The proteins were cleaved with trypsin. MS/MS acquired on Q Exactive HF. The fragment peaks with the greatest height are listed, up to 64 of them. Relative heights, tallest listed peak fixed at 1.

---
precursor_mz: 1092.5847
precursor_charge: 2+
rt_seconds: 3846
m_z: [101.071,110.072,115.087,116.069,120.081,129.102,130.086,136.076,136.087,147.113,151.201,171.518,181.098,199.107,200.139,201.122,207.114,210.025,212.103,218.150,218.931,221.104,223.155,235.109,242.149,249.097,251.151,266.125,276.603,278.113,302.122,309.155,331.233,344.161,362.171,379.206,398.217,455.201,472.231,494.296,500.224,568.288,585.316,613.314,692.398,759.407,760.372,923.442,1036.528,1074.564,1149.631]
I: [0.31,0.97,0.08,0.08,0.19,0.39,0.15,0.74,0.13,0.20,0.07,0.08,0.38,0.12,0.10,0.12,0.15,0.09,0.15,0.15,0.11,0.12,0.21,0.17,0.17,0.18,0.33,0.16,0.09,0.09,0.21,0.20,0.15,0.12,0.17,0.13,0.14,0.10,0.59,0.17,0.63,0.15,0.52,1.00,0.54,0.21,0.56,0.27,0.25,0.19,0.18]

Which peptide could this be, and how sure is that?
AYQHLFYLLQTNPTYLAK (0.90)

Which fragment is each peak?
[(101.071, "Q immonium"), (110.072, "H immonium"), (120.081, "F immonium"), (129.102, "y1-H2O"), (130.086, "y1-NH3"), (136.076, "Y immonium"), (147.113, "y1"), (181.098, "int PT-H2O"), (199.107, "int PT"), (200.139, "y2-H2O"), (201.122, "y2-NH3"), (207.114, "a2"), (212.103, "int NP"), (218.150, "y2"), (223.155, "int HL-CO"), (235.109, "b2"), (242.149, "int LQ"), (251.151, "int HL"), (266.125, "int QH"), (331.233, "y3"), (344.161, "int PTY-H2O"), (362.171, "int PTY"), (379.206, "int QHL"), (398.217, "int HLF"), (472.231, "a4"), (494.296, "y4"), (500.224, "b4"), (585.316, "a5"), (613.314, "b5"), (692.398, "y6"), (760.372, "b6"), (923.442, "b7"), (1036.528, "b8")]

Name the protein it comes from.
Ras GTPase-activating-like protein IQGAP1 (Iqgap1, Q9JKF1), residues 971 to 988.